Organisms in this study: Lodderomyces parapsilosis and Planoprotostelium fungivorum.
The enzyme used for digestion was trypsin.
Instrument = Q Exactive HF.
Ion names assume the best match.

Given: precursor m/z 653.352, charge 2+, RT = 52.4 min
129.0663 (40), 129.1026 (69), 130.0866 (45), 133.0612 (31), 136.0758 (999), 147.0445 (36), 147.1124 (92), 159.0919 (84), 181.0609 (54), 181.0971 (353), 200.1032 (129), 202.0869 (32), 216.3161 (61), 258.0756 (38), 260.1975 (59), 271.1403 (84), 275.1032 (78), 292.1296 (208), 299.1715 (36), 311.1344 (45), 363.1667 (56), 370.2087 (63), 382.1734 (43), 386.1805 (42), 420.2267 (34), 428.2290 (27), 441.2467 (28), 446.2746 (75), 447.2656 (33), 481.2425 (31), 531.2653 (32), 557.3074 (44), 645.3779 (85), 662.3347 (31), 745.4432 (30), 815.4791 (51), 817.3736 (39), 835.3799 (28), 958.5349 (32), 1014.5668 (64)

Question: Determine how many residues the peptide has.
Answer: Number of residues: 11.

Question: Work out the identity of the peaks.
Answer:
147.1124 → y1
260.1975 → y2
446.2746 → y3
645.3779 → y5
815.4791 → y7
1014.5668 → y9
292.1296 → b2
363.1667 → b3
129.1026 → y1-H2O
130.0866 → y1-NH3
557.3074 → y4-NH3
275.1032 → b2-NH3
200.1032 → internal QA
271.1403 → internal AQA
299.1715 → internal QAV
370.2087 → internal AQAV
386.1805 → internal AQW
428.2290 → internal QWL
136.0758 → immonium Y
159.0919 → immonium W

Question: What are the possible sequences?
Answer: {"YQAQAVAQWLK": "99%"}

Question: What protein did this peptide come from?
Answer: Peptidase S53 domain-containing protein (PROFUN_14713, A0A2P6MZ51, Planoprotostelium fungivorum), residues 552 to 562.

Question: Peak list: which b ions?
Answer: b2 and b3.

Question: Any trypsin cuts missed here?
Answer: Missed sites: 0.